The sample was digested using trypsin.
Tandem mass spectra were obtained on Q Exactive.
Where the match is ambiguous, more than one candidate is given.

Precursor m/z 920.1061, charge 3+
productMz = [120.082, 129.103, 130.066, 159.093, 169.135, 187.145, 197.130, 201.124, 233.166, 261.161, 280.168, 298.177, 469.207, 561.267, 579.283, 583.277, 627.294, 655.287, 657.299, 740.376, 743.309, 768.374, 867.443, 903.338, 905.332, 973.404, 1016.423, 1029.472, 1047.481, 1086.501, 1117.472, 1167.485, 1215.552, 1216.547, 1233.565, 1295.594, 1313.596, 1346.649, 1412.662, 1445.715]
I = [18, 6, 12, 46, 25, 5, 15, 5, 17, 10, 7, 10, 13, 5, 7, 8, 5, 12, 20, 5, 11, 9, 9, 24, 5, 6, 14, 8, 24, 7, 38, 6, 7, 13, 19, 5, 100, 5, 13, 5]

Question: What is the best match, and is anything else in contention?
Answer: FLSSGSPGEGQWIVPVTLC(+57.02)C(+57.02)GSYEK
Posterior probability: 99%

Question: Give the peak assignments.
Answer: 1313.596: y11, 159.093: W immonium, 1117.472: y9, 169.135: internal VP-CO, 1047.481: b11, 903.338: y7, 657.299: y11^2, 1233.565: b12, 120.082: F immonium, 233.166: a2, 197.130: internal VP, 1016.423: y8, 1412.662: y12, 1216.547: y10, 469.207: internal PGEGQ, 655.287: internal PGEGQW, 743.309: y6, 261.161: b2, 298.177: internal PVT, 1029.472: b11-H2O, 583.277: y5, 1215.552: b12-H2O, 280.168: internal PVT-H2O, 579.283: b6, 129.103: y1-H2O, 1346.649: b13, 561.267: b6-H2O, 201.124: internal LS, 1295.594: y11-H2O, 1445.715: b14

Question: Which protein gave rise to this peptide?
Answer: Aminopeptidase M1 (APM1, Q8VZH2), residues 476 to 500; it is shared, with other genes numbering 1.

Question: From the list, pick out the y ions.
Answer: y5, y6, y7, y8, y9, y10, y11 and y12.